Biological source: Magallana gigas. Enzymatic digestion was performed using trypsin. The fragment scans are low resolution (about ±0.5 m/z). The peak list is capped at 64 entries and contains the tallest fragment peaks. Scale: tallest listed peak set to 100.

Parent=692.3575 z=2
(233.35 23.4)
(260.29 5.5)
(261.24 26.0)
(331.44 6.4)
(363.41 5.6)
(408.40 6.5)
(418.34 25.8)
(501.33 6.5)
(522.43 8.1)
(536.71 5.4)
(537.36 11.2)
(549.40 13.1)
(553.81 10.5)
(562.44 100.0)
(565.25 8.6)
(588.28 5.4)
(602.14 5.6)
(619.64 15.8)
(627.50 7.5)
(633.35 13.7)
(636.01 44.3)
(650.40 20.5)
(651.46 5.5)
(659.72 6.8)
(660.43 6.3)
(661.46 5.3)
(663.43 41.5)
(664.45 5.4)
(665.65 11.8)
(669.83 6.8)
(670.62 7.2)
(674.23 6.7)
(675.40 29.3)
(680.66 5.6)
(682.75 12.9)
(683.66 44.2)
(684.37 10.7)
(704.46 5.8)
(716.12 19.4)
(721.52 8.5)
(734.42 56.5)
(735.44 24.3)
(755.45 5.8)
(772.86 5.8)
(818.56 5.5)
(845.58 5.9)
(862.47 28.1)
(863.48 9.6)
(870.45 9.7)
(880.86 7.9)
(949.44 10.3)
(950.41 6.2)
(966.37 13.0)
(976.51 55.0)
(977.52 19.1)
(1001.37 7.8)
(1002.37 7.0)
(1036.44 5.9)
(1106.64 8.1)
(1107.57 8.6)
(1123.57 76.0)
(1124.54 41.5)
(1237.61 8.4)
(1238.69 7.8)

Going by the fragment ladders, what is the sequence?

The precursor at m/z 692.3575 with charge 2+ has a neutral mass of 1382.700 Da.

y series (read from the C-terminus; start 19.018, water plus a proton):
y2 260.29: +241.27 = possibly K/Q + L/I (order not shown)
y3 331.44: +71.15 = A
y4 418.34: +86.90 = S
y5 549.40: +131.06 = M
y6 663.43: +114.03 = N
y7 734.42: +70.99 = A
y8 862.47: +128.05 = K/Q
y9 976.51: +114.04 = N
y10 1123.57: +147.06 = F
The last y ion falls 260.14 short of MH+, which corresponds to possibly E + M, or F + L/I, or L/I + M(+15.99), or P + Y (order not shown)

b series read N-terminus first; origin at a proton (1.007):
b2 261.24: +260.23 = possibly E + M, or F + L/I, or L/I + M(+15.99), or P + Y (order not shown)
b3 408.40: +147.16 = F
b4 522.43: +114.03 = N
b5 650.40: +127.97 = K/Q
b6 721.52: +71.12 = A
b8 966.37: +244.85 = possibly M + N (order not shown)
b? 1237.61: +271.24 = possibly D + R (order not shown)
Difference between MH+ less water and the last b ion: 128.09 = K/Q

Given the precursor mass, the b ion at 1237.61 and the y ion at 260.29 break bonds that are 113.19 apart: L/I

Together the steps give <260.23>FN(K/Q)ANMSAL(K/Q), with each open stretch written as its mass. L is written for L/I.

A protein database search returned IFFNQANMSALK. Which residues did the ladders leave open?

260.23 Da is IF, whose residues add up to 260.152.
Total: 1382.702 Da calculated, 1382.700 Da from the precursor.

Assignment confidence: very high, 99%
Assignments:
ion	m/z
y2	260.29
b2	261.24
y3	331.44
b3	408.40
y4	418.34
b4	522.43
y5	549.40
y10 2+	562.44
b5-NH3	633.35
y11 2+	636.01
b5	650.40
b5 13C	651.46
y6	663.43
y6 13C	664.45
parent-H2O 2+	683.66
b6-NH3	704.46
b6	721.52
y7	734.42
y7 13C	735.44
b7-NH3	818.56
y8	862.47
y8 13C	863.48
b8-NH3	949.44
b8-NH3 13C	950.41
b8	966.37
y9	976.51
y9 13C	977.52
b9-NH3	1036.44
b10-H2O or y10-NH3	1106.64
b10-NH3	1107.57
y10	1123.57
b11	1237.61
b11 13C	1238.69